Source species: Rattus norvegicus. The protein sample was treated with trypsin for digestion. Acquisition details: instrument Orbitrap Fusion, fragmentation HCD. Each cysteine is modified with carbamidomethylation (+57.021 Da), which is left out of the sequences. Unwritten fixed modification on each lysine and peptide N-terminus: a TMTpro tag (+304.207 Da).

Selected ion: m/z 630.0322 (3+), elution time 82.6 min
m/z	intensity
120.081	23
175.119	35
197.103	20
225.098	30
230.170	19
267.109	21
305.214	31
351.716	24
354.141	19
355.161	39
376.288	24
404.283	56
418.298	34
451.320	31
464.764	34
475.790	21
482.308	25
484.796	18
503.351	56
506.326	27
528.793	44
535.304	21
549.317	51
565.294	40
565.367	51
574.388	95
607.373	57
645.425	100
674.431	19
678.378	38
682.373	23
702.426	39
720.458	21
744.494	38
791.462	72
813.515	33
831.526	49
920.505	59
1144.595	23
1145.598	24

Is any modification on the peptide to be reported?
Negative.

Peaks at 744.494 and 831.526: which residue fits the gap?
For a gap of 87.032, the match is serine (S), with residue mass 87.032.

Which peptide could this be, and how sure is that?
VVAAVSHELITSTTR, very high, 99%

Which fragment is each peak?
175.119 y1 | 197.103 SH-CO internal | 225.098 SH internal | 267.109 HE internal | 305.214 cleaved tag | 354.141 SHE internal | 376.288 a1 | 404.283 b1 | 475.790 b7-H2O²⁺ | 484.796 b7²⁺ | 503.351 b2 | 549.317 b8²⁺ | 565.294 y5 | 574.388 b3 | 645.425 b4 | 678.378 y6 | 744.494 b5 | 791.462 y7 | 813.515 b6-H2O | 831.526 b6 | 920.505 y8 | 1144.595 y10 | 1145.598 y10+i